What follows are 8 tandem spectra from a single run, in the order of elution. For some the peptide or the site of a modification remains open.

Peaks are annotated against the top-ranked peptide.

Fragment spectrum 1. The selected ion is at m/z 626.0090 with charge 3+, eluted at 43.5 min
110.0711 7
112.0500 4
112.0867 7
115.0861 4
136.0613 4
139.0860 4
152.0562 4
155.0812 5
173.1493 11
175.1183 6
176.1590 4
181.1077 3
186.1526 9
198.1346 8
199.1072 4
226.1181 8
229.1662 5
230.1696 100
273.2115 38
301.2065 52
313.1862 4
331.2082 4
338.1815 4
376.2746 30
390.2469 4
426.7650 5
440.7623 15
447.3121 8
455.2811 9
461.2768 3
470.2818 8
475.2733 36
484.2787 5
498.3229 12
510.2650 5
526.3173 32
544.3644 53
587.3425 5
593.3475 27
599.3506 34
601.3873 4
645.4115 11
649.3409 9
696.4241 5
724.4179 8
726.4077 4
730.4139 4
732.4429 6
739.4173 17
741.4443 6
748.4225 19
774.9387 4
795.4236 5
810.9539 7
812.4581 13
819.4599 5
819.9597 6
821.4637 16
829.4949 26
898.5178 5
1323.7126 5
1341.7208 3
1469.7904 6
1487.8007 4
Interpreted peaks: Imm-R-NH3 = 112.0867, int PG = 155.0812, int PT = 199.1072, int PGA = 226.1181, intact tag = 230.1696, a1 = 273.2115, b1 = 301.2065, y1 = 376.2746, b7++ = 440.7623, y2 = 447.3121, b3 = 455.2811, b8-H3PO4++ = 475.2733, a4 = 498.3229, b4 = 526.3173, y3 = 544.3644, prec-H3PO4+++ = 593.3475, y4 = 645.4115, a6 = 696.4241, b6 = 724.4179, y5 = 732.4429, y13-H3PO4++ = 739.4173, y6 = 829.4949, y7-H3PO4 = 898.5178
Match: (+229.16)-APGAPTRS(+79.97)PSTPAK(+229.16) (99%)

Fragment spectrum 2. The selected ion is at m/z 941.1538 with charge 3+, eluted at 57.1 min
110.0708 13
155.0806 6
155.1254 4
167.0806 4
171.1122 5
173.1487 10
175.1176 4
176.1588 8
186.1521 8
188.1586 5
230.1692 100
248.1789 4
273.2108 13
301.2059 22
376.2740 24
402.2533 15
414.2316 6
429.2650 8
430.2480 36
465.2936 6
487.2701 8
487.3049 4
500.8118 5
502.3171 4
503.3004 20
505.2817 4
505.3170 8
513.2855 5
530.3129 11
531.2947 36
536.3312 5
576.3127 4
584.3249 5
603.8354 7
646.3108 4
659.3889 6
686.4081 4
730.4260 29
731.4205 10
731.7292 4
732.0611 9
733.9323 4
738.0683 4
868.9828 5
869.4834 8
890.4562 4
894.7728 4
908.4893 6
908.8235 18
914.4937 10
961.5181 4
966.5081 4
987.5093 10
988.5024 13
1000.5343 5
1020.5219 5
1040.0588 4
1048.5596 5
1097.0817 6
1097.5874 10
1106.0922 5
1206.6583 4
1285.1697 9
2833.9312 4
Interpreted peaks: intact tag = 230.1692, a1 = 273.2108, b1 = 301.2059, y1 = 376.2740, a2 = 402.2533, b2 = 430.2480, y2-H2O = 487.3049, int GSK(+229.16) = 502.3171, a3 = 503.3004, y2 = 505.3170, b3-H2O = 513.2855, b3 = 531.2947, y4 = 730.4260, b14-H3PO4++ = 868.9828, b14-H3PO4++ isotope = 869.4834, y5 = 890.4562, prec-H3PO4+++ = 908.4893, prec-H3PO4+++ isotope = 908.8235, y6 = 987.5093, y16-H3PO4++ = 1048.5596, y17-H3PO4++ = 1097.0817, y17-H3PO4++ isotope = 1097.5874
Match: (+229.16)-AQ(+0.98)TPPGPS(+79.97)LSGSK(+229.16)SPC(+57.02)PQEK(+229.16) (65%) or (+229.16)-AQTPPGPSLSGSK(+229.16)S(+79.97)PC(+57.02)PQEK(+229.16) selected as M+1 (10%) or something else (25%)

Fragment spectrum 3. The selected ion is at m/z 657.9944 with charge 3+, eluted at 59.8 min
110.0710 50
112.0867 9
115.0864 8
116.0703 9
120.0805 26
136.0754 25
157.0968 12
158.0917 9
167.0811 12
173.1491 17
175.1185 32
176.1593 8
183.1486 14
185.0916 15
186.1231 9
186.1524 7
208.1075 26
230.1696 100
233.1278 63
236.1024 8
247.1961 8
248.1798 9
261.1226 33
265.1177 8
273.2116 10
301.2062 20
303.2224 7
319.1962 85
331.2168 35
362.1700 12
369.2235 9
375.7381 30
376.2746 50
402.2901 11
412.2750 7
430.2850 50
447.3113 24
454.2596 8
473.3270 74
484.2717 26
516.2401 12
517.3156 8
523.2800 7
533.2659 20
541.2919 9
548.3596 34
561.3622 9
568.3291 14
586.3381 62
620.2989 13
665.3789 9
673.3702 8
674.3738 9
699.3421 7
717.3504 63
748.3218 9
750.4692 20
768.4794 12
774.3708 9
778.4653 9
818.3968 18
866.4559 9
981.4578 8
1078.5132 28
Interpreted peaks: Imm-R-NH3 = 112.0867, Imm-Y = 136.0754, y1-NH3 = 158.0917, y1 = 175.1185, intact tag = 230.1696, a1 = 303.2224, b1 = 331.2168, int PYT = 362.1700, a2 = 402.2901, b2-H2O = 412.2750, b2 = 430.2850, y5-NH3 = 516.2401, b3 = 517.3156, y5 = 533.2659, b4-H3PO4 = 586.3381, y6 = 620.2989, y7-H2O = 699.3421, y7 = 717.3504, y8 = 818.3968, y9 = 981.4578, y10 = 1078.5132
Match: (+229.16)-TVSS(+79.97)PIPYTPSPSSSR (98%)

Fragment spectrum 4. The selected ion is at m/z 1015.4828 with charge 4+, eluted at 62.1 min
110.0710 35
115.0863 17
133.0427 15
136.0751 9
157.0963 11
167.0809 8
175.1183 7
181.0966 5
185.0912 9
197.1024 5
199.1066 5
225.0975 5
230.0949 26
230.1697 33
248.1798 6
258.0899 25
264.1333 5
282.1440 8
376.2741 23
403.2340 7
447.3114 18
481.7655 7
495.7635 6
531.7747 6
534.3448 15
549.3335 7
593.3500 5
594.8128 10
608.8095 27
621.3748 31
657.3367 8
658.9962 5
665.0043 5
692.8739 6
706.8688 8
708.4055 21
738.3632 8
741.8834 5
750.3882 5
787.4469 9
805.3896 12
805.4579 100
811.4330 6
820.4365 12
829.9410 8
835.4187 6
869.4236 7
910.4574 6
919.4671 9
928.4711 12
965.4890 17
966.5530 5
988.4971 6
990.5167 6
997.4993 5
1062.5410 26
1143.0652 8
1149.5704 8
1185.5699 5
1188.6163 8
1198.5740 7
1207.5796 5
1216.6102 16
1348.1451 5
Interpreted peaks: Imm-H = 110.0710, Imm-C(cam) = 133.0427, Imm-Y = 136.0751, int SP-CO = 157.0963, int SP-H2O = 167.0809, int TP-H2O = 181.0966, int SP = 185.0912, int SH-CO = 197.1024, int TP = 199.1066, int SH = 225.0975, int PC(+57.02)-CO = 230.0949, intact tag = 230.1697, int PC(+57.02) = 258.0899, y1 = 376.2741, y6++ = 403.2340, y2 = 447.3114, b6++ = 495.7635, y8++ = 531.7747, y3 = 534.3448, b2 = 549.3335, b8++ = 608.8095, y4 = 621.3748, b9++ = 657.3367, b10++ = 706.8688, y5 = 708.4055, b11++ = 750.3882, y6-H2O = 787.4469, y6 = 805.4579, b13-H3PO4++ = 835.4187, b15-H3PO4++ = 928.4711, y7 = 965.4890, b6 = 990.5167, y8 = 1062.5410, y9 = 1149.5704, a8 = 1188.6163, b8 = 1216.6102
Match: (+229.16)-YRPENTPEPVSTS(+79.97)VSHYGAEPTTVSPC(+57.02)PSSSAK(+229.16) selected as M+1 (60%) or (+229.16)-YRPENTPEPVST(+79.97)SVSHYGAEPTTVSPC(+57.02)PSSSAK(+229.16) selected as M+1 (25%) or (+229.16)-YRPENTPEPVSTSVS(+79.97)HYGAEPTTVSPC(+57.02)PSSSAK(+229.16) selected as M+1 (5%) or (+229.16)-YRPENTPEPVS(+79.97)TSVSHYGAEPTTVSPC(+57.02)PSSSAK(+229.16) selected as M+1 (5%)
The fragments leave the site open.

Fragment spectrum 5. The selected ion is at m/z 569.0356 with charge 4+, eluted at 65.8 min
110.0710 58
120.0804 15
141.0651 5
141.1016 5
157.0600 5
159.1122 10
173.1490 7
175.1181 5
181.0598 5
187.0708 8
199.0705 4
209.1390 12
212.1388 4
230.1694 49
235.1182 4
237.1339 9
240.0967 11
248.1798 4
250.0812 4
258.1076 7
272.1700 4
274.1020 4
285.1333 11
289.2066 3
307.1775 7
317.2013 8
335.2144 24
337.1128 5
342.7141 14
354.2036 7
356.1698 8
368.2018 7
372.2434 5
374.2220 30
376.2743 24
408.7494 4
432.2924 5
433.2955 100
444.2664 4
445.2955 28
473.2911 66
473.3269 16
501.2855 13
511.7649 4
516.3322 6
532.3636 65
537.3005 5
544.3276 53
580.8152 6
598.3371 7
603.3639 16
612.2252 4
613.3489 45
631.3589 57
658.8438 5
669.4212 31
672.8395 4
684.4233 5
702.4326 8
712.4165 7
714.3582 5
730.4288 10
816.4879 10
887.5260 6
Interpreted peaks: Imm-H = 110.0710, Imm-F = 120.0804, int GE = 187.0708, int HV-CO = 209.1390, intact tag = 230.1694, int HV = 237.1339, int GEA-H2O = 240.0967, int GEA = 258.1076, int SGE = 274.1020, int FH = 285.1333, a1 = 289.2066, b1 = 317.2013, y4++ = 335.2144, int AFH = 356.1698, b2 = 374.2220, y1 = 376.2743, y5++ = 408.7494, y2 = 433.2955, y6++ = 444.2664, a3 = 445.2955, b3 = 473.2911, a4 = 516.3322, y3 = 532.3636, y8++ = 537.3005, b4 = 544.3276, y9++ = 580.8152, a5 = 603.3639, b5-H2O = 613.3489, b5 = 631.3589, y11-H3PO4++ = 658.8438, y4 = 669.4212, a6 = 702.4326, b6-H2O = 712.4165, b6 = 730.4288, y5 = 816.4879, y6 = 887.5260
Match: (+229.16)-SGVASVES(+79.97)SSGEAFHVGK(+229.16) (55%) or (+229.16)-SGVASVESS(+79.97)SGEAFHVGK(+229.16) (35%)
The fragments leave the site open.

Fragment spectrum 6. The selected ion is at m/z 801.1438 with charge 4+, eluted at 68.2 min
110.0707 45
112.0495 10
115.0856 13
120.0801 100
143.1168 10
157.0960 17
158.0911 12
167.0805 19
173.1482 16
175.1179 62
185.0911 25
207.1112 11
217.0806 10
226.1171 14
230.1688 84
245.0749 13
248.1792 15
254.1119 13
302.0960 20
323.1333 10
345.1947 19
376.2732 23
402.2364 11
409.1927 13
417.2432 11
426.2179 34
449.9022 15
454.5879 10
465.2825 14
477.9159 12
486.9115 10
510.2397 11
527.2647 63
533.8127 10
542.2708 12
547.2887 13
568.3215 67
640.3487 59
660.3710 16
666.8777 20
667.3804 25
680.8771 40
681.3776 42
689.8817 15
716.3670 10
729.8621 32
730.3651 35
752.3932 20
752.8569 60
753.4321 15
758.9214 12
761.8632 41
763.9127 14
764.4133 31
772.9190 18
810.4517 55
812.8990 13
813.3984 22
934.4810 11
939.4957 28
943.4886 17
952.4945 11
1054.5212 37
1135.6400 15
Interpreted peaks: Imm-H = 110.0707, Imm-F = 120.0801, int PS-CO = 157.0960, y1-NH3 = 158.0911, int PS-H2O = 167.0805, y1 = 175.1179, int PS = 185.0911, int PQ = 226.1171, intact tag = 230.1688, b1 = 345.1947, y4-NH3 = 409.1927, y4 = 426.2179, b6++ = 465.2825, b10+++ = 486.9115, y5-NH3 = 510.2397, y5 = 527.2647, b7++ = 533.8127, b3 = 547.2887, b8-H3PO4++ = 568.3215, y6 = 640.3487, b4 = 660.3710, b10-H3PO4++ = 680.8771, b10-H3PO4++ isotope = 681.3776, b10++ = 729.8621, b10++ isotope = 730.3651, y7 = 753.4321, b12-H3PO4++ = 772.9190, y8 = 810.4517, b12-H2O++ = 812.8990, b12-NH3++ = 813.3984, y9 = 939.4957, b8-H3PO4 = 1135.6400
Match: (+229.16)-DTTLIRHS(+79.97)PQPSPSSSFNEGLLTGGHR selected as M+1 (99%)

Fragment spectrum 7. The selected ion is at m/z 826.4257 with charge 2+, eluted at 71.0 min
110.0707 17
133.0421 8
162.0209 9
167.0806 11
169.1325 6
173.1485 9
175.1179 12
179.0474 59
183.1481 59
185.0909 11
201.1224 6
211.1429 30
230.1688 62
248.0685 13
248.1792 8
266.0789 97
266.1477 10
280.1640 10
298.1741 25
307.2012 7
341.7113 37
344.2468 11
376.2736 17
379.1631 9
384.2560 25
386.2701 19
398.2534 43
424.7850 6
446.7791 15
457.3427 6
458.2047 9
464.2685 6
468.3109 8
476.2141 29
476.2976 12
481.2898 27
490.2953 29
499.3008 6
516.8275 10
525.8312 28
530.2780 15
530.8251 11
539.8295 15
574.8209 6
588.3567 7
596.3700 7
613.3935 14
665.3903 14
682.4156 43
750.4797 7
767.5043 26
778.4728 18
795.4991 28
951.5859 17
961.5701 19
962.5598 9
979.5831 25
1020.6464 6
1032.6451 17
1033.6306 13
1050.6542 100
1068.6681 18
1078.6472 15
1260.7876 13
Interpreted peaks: Imm-C(cam) = 133.0421, y1 = 179.0474, intact tag = 230.1688, y2-H2O = 248.0685, y2 = 266.0789, int LPS-H2O = 280.1640, int LPS = 298.1741, y3 = 379.1631, b1 = 386.2701, b6-H3PO4++ = 446.7791, a2 = 457.3427, y4-H2O = 458.2047, b2-NH3 = 468.3109, y4 = 476.2141, b7-H3PO4++ = 490.2953, b7-H2O++ = 530.2780, b8-H3PO4++ = 539.8295, b9-H3PO4++ = 588.3567, b3-NH3 = 596.3700, b3 = 613.3935, b4-H3PO4 = 682.4156, b5-H3PO4 = 795.4991, b7-H3PO4 = 979.5831, b8-H3PO4 = 1078.6472
Match: (+229.16)-RVQS(+79.97)LPSVPLSC(+57.02) (99%)

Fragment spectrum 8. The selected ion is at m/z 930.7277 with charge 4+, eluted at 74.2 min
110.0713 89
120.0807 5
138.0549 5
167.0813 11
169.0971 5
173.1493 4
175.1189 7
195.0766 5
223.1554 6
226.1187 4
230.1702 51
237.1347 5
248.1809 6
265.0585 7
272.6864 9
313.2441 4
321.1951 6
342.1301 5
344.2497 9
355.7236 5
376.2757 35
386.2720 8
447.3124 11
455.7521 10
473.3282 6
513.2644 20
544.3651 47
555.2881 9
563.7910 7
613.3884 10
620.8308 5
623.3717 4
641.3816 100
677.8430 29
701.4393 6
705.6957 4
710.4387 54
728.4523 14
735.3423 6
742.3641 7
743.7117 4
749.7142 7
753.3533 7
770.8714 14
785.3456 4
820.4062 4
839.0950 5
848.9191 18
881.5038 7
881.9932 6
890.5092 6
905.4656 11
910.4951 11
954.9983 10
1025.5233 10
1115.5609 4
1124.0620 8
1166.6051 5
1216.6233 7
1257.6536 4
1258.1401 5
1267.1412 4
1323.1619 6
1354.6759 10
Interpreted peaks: Imm-H = 110.0713, int PA = 169.0971, intact tag = 230.1702, int VH = 237.1347, int PS(+79.97) = 265.0585, y3++ = 272.6864, y5-H3PO4++ = 355.7236, y1 = 376.2757, b1 = 386.2720, y2 = 447.3124, b6++ = 455.7521, b7++ = 513.2644, y3 = 544.3651, b8++ = 563.7910, y4-H3PO4 = 613.3884, b10++ = 677.8430, y5-H3PO4 = 710.4387, b11++ = 742.3641, b19+++ = 749.7142, b12++ = 770.8714, b13++ = 820.4062, b14++ = 848.9191, b15++ = 905.4656, b6 = 910.4951, b16++ = 954.9983, b7 = 1025.5233, b19-NH3++ = 1115.5609, b19++ = 1124.0620, b22-H2O++ = 1257.6536, b22-NH3++ = 1258.1401, b10 = 1354.6759
Match: (+229.16)-RPTPNDDTLDEGVGLVHSNIATEHIPS(+79.97)PAK(+229.16) selected as M+1 (90%) or (+229.16)-RPTPNDDTLDEGVGLVHSNIAT(+79.97)EHIPSPAK(+229.16) selected as M+1 (5%)
The fragments leave the site open.

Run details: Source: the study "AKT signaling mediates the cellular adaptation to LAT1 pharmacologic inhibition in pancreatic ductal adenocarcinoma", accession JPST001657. Organism(s): Homo sapiens. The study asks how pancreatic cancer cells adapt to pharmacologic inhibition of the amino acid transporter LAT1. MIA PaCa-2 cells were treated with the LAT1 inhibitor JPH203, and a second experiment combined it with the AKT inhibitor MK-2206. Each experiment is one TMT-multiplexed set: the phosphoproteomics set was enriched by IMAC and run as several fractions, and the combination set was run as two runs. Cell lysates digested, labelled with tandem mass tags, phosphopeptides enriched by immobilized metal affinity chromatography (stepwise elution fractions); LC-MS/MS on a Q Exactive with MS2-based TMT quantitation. Digestion enzyme: trypsin. For these measurements the instrument was Q Exactive.